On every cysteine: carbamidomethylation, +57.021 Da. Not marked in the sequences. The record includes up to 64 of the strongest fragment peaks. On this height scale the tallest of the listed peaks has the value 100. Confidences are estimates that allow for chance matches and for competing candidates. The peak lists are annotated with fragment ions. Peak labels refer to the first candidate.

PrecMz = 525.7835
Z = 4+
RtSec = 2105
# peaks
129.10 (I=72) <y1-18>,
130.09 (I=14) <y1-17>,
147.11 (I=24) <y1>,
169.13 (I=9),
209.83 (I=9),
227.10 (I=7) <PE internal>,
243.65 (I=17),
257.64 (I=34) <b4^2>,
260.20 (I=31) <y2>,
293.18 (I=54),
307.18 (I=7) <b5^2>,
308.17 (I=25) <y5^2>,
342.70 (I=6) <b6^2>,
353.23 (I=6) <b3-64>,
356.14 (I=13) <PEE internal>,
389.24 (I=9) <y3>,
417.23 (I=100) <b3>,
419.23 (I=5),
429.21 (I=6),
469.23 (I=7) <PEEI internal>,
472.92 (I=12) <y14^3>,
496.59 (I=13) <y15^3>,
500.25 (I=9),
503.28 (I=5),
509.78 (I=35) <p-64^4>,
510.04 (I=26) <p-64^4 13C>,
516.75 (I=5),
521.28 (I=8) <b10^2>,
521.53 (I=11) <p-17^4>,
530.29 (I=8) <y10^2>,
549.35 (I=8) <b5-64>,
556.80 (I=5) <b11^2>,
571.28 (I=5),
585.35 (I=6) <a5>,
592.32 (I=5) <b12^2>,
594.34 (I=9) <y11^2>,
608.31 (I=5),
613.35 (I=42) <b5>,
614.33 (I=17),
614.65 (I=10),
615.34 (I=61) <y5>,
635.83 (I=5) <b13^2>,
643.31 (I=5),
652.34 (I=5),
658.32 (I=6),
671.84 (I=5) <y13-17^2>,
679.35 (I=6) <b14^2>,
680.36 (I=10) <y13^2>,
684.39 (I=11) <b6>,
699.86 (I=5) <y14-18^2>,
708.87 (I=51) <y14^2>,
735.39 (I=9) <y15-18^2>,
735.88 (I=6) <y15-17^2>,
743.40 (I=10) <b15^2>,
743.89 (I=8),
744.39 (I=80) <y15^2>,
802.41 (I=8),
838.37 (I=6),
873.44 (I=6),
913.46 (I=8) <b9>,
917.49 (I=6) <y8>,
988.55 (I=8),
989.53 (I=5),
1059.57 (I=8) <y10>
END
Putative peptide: M(ox)RIPVAGGDKAASSKPEEIK
Probability: 99%
Molecular formula: C89H154N26O30S
Theoretical neutral mass: 2099.1045 Da
Precursor error: +0.2 ppm
Share of listed intensity explained: 80%
Cleavages seen: 15 of 19
Organism: Homo sapiens

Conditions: Sample from Homo sapiens. Recorded for this sample: material: cultured breast cancer cells. Enzyme: trypsin. Frag. method: HCD.